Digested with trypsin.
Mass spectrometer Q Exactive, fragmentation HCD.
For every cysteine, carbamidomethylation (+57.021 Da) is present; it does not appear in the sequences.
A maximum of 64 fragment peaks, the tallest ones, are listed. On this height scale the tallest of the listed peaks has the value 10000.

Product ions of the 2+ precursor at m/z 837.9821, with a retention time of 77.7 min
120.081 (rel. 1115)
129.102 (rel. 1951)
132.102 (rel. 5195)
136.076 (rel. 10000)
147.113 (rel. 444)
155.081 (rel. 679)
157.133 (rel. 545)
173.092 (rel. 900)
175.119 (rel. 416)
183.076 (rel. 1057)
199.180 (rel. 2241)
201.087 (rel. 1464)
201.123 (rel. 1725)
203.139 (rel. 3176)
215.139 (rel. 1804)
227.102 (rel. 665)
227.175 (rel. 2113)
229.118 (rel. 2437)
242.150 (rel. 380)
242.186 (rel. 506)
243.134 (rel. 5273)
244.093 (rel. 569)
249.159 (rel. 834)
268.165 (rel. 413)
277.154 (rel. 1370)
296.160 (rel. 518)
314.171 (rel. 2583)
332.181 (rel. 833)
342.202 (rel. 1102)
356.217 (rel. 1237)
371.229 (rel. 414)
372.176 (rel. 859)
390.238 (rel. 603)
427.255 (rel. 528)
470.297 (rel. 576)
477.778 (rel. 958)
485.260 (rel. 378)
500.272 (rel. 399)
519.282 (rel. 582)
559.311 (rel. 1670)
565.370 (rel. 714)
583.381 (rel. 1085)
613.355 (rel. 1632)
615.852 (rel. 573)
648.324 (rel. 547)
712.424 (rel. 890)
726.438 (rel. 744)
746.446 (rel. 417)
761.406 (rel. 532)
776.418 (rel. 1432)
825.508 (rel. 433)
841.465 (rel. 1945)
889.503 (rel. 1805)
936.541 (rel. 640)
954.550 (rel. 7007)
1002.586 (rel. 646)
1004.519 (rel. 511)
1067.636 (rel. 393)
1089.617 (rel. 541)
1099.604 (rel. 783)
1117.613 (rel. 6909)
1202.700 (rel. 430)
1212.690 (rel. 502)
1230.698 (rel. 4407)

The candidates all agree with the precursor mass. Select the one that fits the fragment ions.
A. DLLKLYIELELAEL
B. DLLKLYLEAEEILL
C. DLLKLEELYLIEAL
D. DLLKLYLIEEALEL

C

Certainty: secure
Peak labels: y1 at 132.102; imm(Y) at 136.076; internal EA-CO at 173.092; internal EA-H2O at 183.076; internal LL-CO at 199.180; internal EA at 201.087; a2 at 201.123; y2 at 203.139; internal LE-CO at 215.139; internal LL at 227.175; b2 at 229.118; internal LK at 242.186; internal LE at 243.134; internal LY-CO at 249.159; internal LY at 277.154; y3-H2O at 314.171; y3 at 332.181; b3 at 342.202; internal LIE at 356.217; internal KLE at 371.229; internal LEE at 372.176; internal LYL at 390.238; y4-H2O at 427.255; b4 at 470.297; b8++ at 477.778; internal LEEL at 485.260; internal KLEE at 500.272; internal ELYL at 519.282; b9++ at 559.311; b5-H2O at 565.370; b5 at 583.381; b10++ at 615.852; b6 at 712.424; b7 at 841.465; b8-H2O at 936.541; b8 at 954.550; a9 at 1089.617; b9-H2O at 1099.604; b9 at 1117.613; a10 at 1202.700; b10-H2O at 1212.690; b10 at 1230.698